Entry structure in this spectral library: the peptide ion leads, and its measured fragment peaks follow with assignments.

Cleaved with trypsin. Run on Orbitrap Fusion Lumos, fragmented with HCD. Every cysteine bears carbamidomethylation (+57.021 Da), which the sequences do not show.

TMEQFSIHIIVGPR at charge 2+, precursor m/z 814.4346
120.081 ... 10 [imm(F)]
157.097 ... 13 [internal-VG]
178.221 ... 24
205.101 ... 30 [a(2)]
233.094 ... 24 [b(2)]
234.143 ... 12
240.099 ... 14
257.124 ... 16
329.194 ... 29 [y(3)]
362.138 ... 17 [b(3)]
428.263 ... 15 [y(4)]
435.155 ... 14
490.201 ... 22 [b(4)]
541.348 ... 29 [y(5)]
625.357 ... 18 [y(11)-NH3++]
633.875 ... 18 [y(11)++]
637.269 ... 12 [b(5)]
654.436 ... 23 [y(6)]
689.890 ... 13 [y(12)-NH3++]
698.397 ... 72 [y(12)++]
698.883 ... 12
724.307 ... 10 [b(6)]
730.445 ... 24
763.913 ... 16 [y(13)++]
781.028 ... 18
786.896 ... 14
791.493 ... 92 [y(7)]
805.422 ... 27 [prec-H2O++]
829.523 ... 48
904.578 ... 33 [y(8)]
928.592 ... 16
974.437 ... 15 [b(8)]
991.609 ... 100 [y(9)]
1029.642 ... 11
1087.525 ... 23 [b(9)]
1138.674 ... 72 [y(10)]
1200.614 ... 17 [b(10)]
1266.726 ... 21 [y(11)]
1299.674 ... 15 [b(11)]
1395.757 ... 18 [y(12)]
P(correct): 99%

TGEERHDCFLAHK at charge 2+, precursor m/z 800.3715
110.072 ... 25 [imm(H)]
147.111 ... 8 [y(1)]
156.077 ... 9
209.104 ... 8 [internal-AH]
227.112 ... 5
266.162 ... 22 [y(2)-H2O]
284.173 ... 56 [y(2)]
355.210 ... 28 [y(3)]
468.295 ... 6 [y(4)]
552.731 ... 5
566.729 ... 10 [b(9)++]
573.261 ... 6 [b(5)]
592.289 ... 6 [y(9)++]
592.793 ... 6 [y(9)++ isotope]
609.276 ... 5
623.270 ... 16 [b(10)++]
656.814 ... 20 [y(10)++]
658.789 ... 26 [b(11)++]
713.324 ... 34
727.321 ... 52 [b(12)++]
736.326 ... 61
754.868 ... 6
755.364 ... 6
775.393 ... 20 [y(6)]
778.366 ... 9
778.861 ... 10
782.853 ... 6
791.368 ... 77 [prec-H2O++]
791.868 ... 90 [prec-NH3++]
825.351 ... 37 [b(7)]
1027.484 ... 8 [y(8)]
1132.463 ... 10 [b(9)]
1217.552 ... 10
1218.539 ... 6
1245.536 ... 34 [b(10)]
1288.575 ... 12 [a(11)]
1316.574 ... 100 [b(11)]
1453.622 ... 6 [b(12)]
1454.634 ... 6 [b(12) isotope]
1471.642 ... 5
P(correct): 99%

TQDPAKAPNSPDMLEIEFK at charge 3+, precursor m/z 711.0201
119.082 ... 31
120.081 ... 11 [imm(F)]
129.102 ... 16 [y(1)-H2O]
178.234 ... 16
195.077 ... 22
212.103 ... 14 [b(2)-H2O]
213.087 ... 16 [b(2)-NH3]
230.114 ... 78 [b(2)]
244.091 ... 9
294.184 ... 22 [y(2)]
297.192 ... 14 [internal-PAK]
328.115 ... 12 [b(3)-NH3]
345.142 ... 49 [b(3)]
368.229 ... 22 [internal-PAKA]
412.219 ... 15 [internal-DPAK]
483.259 ... 23
536.311 ... 11 [y(4)]
561.282 ... 43 [y(9)++]
665.355 ... 19 [y(5)]
778.434 ... 21 [y(6)]
781.385 ... 12
809.912 ... 12 [y(14)++]
810.413 ... 15 [y(14)++ isotope]
878.433 ... 9
884.955 ... 8 [y(16)-H2O++]
885.451 ... 13 [y(16)-NH3++]
893.958 ... 100 [y(16)++]
909.470 ... 22 [y(7)]
942.470 ... 12 [y(17)-H2O++]
951.473 ... 57 [y(17)++]
993.473 ... 11 [b(10)-NH3]
1010.499 ... 12 [b(10)]
1024.509 ... 24 [y(8)]
1121.556 ... 59 [y(9)]
1144.558 ... 11
1190.566 ... 8
1208.591 ... 13 [y(10)]
1401.666 ... 8 [y(12)-H2O]
1419.688 ... 54 [y(12)]
1490.723 ... 25 [y(13)]
P(correct): 99%

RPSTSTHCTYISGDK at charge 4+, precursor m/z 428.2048
110.071 ... 10 [imm(H)]
129.103 ... 18 [y(1)-H2O]
130.086 ... 9 [y(1)-NH3]
136.076 ... 56 [imm(Y)]
147.114 ... 19 [y(1)]
178.233 ... 9
226.120 ... 8
244.129 ... 5 [y(2)-H2O]
254.161 ... 6 [b(2)]
262.141 ... 17 [y(2)]
319.164 ... 21 [y(3)]
320.794 ... 11
338.804 ... 35
341.195 ... 4 [b(3)]
356.814 ... 5
370.197 ... 8
384.194 ... 18 [b(7)++]
406.195 ... 100 [y(4)]
410.790 ... 5
418.704 ... 18
447.218 ... 9
450.214 ... 18
460.223 ... 24
464.211 ... 39 [b(8)++]
469.231 ... 34
491.736 ... 6
492.724 ... 11
496.720 ... 6
500.738 ... 5
505.729 ... 51 [b(9)-H2O++]
514.735 ... 61 [b(9)++]
519.281 ... 22 [y(5)]
550.759 ... 5
560.255 ... 10
582.268 ... 18 [y(10)-H2O++]
587.260 ... 16 [b(10)-H2O++]
596.274 ... 6
630.325 ... 11 [b(6)]
741.316 ... 5
767.379 ... 20 [b(7)]
P(correct): 99%